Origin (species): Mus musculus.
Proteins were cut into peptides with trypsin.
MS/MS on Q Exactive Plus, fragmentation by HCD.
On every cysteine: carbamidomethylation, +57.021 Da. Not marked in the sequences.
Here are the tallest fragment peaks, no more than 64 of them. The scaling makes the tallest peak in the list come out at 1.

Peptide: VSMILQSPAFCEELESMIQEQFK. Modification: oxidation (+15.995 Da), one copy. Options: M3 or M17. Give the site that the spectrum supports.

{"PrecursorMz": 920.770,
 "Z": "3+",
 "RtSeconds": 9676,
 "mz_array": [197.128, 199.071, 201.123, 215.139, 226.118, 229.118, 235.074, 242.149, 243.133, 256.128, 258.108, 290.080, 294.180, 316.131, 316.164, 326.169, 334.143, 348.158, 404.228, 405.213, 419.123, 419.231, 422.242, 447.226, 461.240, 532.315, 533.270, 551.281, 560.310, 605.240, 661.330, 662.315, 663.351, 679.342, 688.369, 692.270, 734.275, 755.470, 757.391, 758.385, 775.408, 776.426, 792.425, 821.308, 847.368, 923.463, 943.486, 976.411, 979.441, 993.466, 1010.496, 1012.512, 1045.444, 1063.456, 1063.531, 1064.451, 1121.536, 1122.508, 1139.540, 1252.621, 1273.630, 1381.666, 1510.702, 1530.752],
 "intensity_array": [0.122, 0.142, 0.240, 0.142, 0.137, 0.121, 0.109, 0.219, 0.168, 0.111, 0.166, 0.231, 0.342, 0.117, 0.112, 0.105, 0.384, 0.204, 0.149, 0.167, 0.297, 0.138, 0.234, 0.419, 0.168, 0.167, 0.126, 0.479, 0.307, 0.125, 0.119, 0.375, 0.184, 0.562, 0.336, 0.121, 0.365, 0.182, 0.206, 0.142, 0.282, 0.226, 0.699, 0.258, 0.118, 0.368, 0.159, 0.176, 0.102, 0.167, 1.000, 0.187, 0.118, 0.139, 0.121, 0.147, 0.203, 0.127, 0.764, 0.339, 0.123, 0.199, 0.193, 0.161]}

Judged by b4 at 447.226, y8 at 1010.496 and y9 at 1139.540, the fit is to M3 and not to M17. The site is M3, that is, VSM[Oxidation]ILQSPAFCEELESMIQEQFK.

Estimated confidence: 99%
Peak annotations:
294.180: y2
422.242: y3
551.281: y4
679.342: y5
792.425: y6
923.463: y7
1010.496: y8
1139.540: y9
1252.621: y10
1381.666: y11
1510.702: y12
334.143: b3
447.226: b4
560.310: b5
688.369: b6
775.408: b7
943.486: b9
404.228: y3-H2O
405.213: y3-NH3
533.270: y4-H2O
661.330: y5-H2O
662.315: y5-NH3
1121.536: y9-H2O
1122.508: y9-NH3
316.131: b3-H2O
757.391: b7-H2O
419.231: a4
532.315: a5
215.139: int(EL-CO)
235.074: int(SM[Oxidation])
242.149: int(LQ)
243.133: int(EL)
256.128: int(SPA)
258.108: int(QE)
290.080: int(CE)
316.164: int(PAF)
348.158: int(SM[Oxidation]I)
419.123: int(CEE)
461.240: int(SM[Oxidation]IL)
605.240: int(PAFCE)
734.275: int(PAFCEE)